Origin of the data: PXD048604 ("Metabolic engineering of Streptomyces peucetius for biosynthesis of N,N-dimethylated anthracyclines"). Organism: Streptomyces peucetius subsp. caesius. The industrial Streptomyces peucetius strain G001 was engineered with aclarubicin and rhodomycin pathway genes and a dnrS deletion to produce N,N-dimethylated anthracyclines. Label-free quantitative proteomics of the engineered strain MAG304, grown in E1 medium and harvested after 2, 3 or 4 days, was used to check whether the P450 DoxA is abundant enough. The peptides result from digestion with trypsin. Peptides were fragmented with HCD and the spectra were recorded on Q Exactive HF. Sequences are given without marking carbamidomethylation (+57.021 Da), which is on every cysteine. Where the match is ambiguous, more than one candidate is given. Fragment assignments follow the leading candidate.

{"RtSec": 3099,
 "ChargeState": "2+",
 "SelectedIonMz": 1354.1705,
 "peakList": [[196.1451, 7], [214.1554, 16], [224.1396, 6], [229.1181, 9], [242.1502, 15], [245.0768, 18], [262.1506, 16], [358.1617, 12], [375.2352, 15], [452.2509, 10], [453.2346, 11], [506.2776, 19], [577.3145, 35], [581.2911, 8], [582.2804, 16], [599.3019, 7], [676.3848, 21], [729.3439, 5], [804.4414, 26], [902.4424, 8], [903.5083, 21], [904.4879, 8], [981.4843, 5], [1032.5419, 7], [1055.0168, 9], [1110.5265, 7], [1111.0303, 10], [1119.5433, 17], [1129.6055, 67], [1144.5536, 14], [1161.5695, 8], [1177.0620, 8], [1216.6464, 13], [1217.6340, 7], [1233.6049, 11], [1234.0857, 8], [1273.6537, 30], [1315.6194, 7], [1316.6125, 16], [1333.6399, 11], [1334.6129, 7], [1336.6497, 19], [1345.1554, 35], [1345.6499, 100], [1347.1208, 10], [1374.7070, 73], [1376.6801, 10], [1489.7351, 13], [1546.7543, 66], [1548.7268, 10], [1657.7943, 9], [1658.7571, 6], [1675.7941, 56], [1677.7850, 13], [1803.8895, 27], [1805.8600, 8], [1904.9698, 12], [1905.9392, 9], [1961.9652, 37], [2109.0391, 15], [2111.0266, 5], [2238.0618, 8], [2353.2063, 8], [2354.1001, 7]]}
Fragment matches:
m/z 262.1506: y2
m/z 375.2352: y3
m/z 506.2776: y4
m/z 577.3145: y5
m/z 676.3848: y6
m/z 804.4414: y7
m/z 903.5083: y8
m/z 1129.6055: y10
m/z 1216.6464: y11
m/z 1273.6537: y12
m/z 1374.7070: y13
m/z 1489.7351: y14
m/z 1546.7543: y15
m/z 1803.8895: y17
m/z 902.4424: y17 2+
m/z 1904.9698: y18
m/z 1961.9652: y19
m/z 981.4843: y19 2+
m/z 2109.0391: y20
m/z 1055.0168: y20 2+
m/z 2238.0618: y21
m/z 1119.5433: y21 2+
m/z 1177.0620: y22 2+
m/z 1233.6049: y23 2+
m/z 242.1502: b2
m/z 599.3019: b5
m/z 1032.5419: b9
m/z 1161.5695: b10
m/z 1333.6399: b12
m/z 1675.7941: b16
m/z 1110.5265: y21-H2O 2+
m/z 1111.0303: y21-NH3 2+
m/z 224.1396: b2-H2O
m/z 452.2509: b4-H2O
m/z 453.2346: b4-NH3
m/z 581.2911: b5-H2O
m/z 582.2804: b5-NH3
m/z 729.3439: b6-NH3
m/z 1144.5536: b10-NH3
m/z 1315.6194: b12-H2O
m/z 1316.6125: b12-NH3
m/z 1657.7943: b16-H2O
m/z 1658.7571: b16-NH3
m/z 214.1554: a2
m/z 1345.1554: precursor-H2O 2+
m/z 1345.6499: precursor-NH3 2+
m/z 229.1181: internal ID
m/z 245.0768: internal DE
m/z 358.1617: internal IDE
Rank 1: QIIDEFGTKEGDTGSPEVQVAMLSR, firm
PTMs: none; Theoretical neutral mass: 2706.3171 Da; Explained intensity: 88%; Bonds covered: 22 of 24; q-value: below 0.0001; Source protein: Small ribosomal subunit protein uS15 (rpsO, A0ABY6ICN3); Position in protein: 10-34; Precursor neutral mass: 2706.326 Da